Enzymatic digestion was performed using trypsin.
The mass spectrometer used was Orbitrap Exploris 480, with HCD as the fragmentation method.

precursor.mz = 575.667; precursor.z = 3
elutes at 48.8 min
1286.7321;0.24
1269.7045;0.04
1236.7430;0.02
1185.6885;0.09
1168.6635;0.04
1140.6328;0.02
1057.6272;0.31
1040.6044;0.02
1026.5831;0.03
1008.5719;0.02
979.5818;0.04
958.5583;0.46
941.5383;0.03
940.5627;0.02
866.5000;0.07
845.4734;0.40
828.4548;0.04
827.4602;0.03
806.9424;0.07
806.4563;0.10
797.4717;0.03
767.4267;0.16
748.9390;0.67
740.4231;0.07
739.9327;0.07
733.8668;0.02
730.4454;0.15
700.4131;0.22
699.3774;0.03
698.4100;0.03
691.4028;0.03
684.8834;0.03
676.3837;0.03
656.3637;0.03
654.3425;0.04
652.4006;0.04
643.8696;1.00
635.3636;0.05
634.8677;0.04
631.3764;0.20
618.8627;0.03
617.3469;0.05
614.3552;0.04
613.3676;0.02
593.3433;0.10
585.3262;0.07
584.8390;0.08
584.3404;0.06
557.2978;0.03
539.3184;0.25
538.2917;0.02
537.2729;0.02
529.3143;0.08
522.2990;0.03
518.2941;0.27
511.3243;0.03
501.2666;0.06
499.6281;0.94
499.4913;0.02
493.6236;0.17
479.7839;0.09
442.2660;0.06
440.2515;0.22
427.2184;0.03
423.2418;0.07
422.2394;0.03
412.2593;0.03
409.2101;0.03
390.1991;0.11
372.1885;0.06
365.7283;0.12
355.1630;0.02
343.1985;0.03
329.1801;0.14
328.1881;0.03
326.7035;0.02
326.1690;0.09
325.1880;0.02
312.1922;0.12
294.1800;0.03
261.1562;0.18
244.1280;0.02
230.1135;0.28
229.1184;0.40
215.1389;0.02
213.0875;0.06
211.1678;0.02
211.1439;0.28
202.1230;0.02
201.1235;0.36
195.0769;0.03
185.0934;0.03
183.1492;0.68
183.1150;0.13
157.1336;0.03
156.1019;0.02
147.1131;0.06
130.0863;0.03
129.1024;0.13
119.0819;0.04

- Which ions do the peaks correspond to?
  - y(1), 147.11
- y(2), 261.16
- y(3), 390.20
- y(4), 518.29
- y(5), 631.38
- y(6), 730.45
- y(6)^2+, 365.73
- y(7), 845.47
- y(7)^2+, 423.24
- y(8), 958.56
- y(8)^2+, 479.78
- y(9), 1057.63
- y(9)^2+, 529.31
- y(10), 1185.69
- y(10)^2+, 593.34
- y(11), 1286.73
- y(11)^2+, 643.87
- y(12)^2+, 700.41
- y(13)^2+, 748.94
- y(13)^3+, 499.63
- y(14)^2+, 806.46
- b(2), 229.12
- b(3), 326.17
- b(7), 767.43
- y(1)-H2O, 129.10
- y(1)-NH3, 130.09
- y(2)-NH3, 244.13
- y(3)-H2O, 372.19
- y(4)-NH3, 501.27
- y(5)-H2O, 613.37
- y(5)-NH3, 614.36
- y(7)-H2O, 827.46
- y(7)-NH3, 828.45
- y(8)-NH3, 941.54
- y(9)-NH3, 1040.60
- y(10)-NH3, 1168.66
- y(10)-H2O^2+, 584.34
- y(10)-NH3^2+, 584.84
- y(11)-NH3, 1269.70
- y(11)-H2O^2+, 634.87
- y(11)-NH3^2+, 635.36
- y(12)-H2O^2+, 691.40
- y(13)-H2O^2+, 739.93
- y(13)-NH3^2+, 740.42
- a(2), 201.12
- internal-PI-CO, 183.15
- internal-DP-CO, 185.09
- internal-PI, 211.14
- internal-DP, 213.09
- internal-IT, 215.14
- internal-TQ, 230.11
- internal-PIT-H2O, 294.18
- internal-PIT, 312.19
- internal-ITQ-H2O, 325.19
- internal-VLD, 328.19
- internal-TQV, 329.18
- internal-ITQ, 343.20
- internal-DPIT, 427.22
- internal-PITQ, 440.25
- internal-ITQV, 442.27
- internal-PITQV, 539.32
- internal-PITQVL, 652.40

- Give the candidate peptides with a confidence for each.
  1) IDPITQVLDVIKENK (very high)